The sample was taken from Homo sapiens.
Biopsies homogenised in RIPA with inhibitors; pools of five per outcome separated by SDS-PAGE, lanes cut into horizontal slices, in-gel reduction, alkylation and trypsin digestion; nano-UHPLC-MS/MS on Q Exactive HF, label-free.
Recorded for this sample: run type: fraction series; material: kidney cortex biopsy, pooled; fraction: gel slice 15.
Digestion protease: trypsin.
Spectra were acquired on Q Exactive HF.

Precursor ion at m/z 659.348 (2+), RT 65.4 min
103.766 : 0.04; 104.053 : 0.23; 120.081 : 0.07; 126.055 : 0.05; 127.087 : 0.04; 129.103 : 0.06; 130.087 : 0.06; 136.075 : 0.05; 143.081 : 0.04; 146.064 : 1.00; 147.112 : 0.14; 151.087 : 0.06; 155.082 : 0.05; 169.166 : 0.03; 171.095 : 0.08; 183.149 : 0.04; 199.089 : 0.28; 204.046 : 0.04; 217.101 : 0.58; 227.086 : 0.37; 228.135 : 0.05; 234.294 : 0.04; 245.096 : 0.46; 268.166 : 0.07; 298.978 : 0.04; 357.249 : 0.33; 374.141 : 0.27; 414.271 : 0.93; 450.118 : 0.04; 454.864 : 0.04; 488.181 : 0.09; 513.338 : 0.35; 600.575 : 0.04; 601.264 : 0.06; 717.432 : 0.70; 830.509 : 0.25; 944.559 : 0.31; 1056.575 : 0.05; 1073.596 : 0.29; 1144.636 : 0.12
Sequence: (+26)-M(ox)AENLGFVGPLK
Conf.: good, 90%
Not ruled out: none
Calculated mass: 1316.6799 Da; Matched intensity: 88%; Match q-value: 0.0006; Protein's organism: Homo sapiens; Residues the ladder does not order: G6-F7, P10-L11
Peaks accounted for: [(104.053, "imm M"), (120.081, "imm F"), (127.087, "internal GP-CO"), (129.103, "y1-H2O"), (130.087, "y1-NH3"), (146.064, "a1"), (147.112, "y1"), (155.082, "internal GP"), (217.101, "a2"), (227.086, "b2-H2O"), (228.135, "internal NL"), (245.096, "b2"), (268.166, "internal GPL"), (357.249, "y3"), (374.141, "b3"), (414.271, "y4"), (488.181, "b4"), (513.338, "y5"), (601.264, "b5"), (717.432, "y7"), (830.509, "y8"), (944.559, "y9"), (1056.575, "y10-NH3"), (1073.596, "y10"), (1144.636, "y11")]